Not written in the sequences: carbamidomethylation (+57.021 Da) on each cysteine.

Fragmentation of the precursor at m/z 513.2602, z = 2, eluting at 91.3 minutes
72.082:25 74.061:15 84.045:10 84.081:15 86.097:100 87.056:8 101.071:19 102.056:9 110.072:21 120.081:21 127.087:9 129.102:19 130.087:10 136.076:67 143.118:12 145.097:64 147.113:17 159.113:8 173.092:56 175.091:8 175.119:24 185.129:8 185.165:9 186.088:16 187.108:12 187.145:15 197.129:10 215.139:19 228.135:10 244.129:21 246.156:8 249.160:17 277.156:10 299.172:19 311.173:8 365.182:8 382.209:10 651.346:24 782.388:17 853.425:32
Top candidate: TAAMSELFR
Chance of being right: 0.99
Alternatives: none found
Elemental formula: C44H72N12O14S | Theoretical neutral mass: 1024.5012 Da | Precursor error: +4.6 ppm | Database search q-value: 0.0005 | Neutral mass: 1024.506 Da | Stretches of unproven order: T1-A2, S5-F8
Annotation:
72.082 25 unknown
74.061 15 a1
84.045 10 imm E-H2O
84.081 15 unknown
86.097 100 imm L/I
87.056 8 unknown
101.071 19 unknown
102.056 9 imm E
110.072 21 unknown
120.081 21 imm F
127.087 9 unknown
129.102 19 unknown
130.087 10 unknown
136.076 67 unknown
143.118 12 unknown
145.097 64 a2
147.113 17 unknown
159.113 8 unknown
173.092 56 b2
175.091 8 unknown
175.119 24 y1
185.129 8 unknown
185.165 9 unknown
186.088 16 unknown
187.108 12 unknown
187.145 15 unknown
197.129 10 unknown
215.139 19 unknown
228.135 10 unknown
244.129 21 b3
246.156 8 unknown
249.160 17 unknown
277.156 10 unknown
299.172 19 unknown
311.173 8 unknown
365.182 8 unknown
382.209 10 unknown
651.346 24 y5
782.388 17 y6
853.425 32 y7

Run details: Organisms in this study: Caenorhabditis elegans and Homo sapiens. The digest was prepared with trypsin. Fragment spectra were generated by HCD and measured on Q Exactive HF.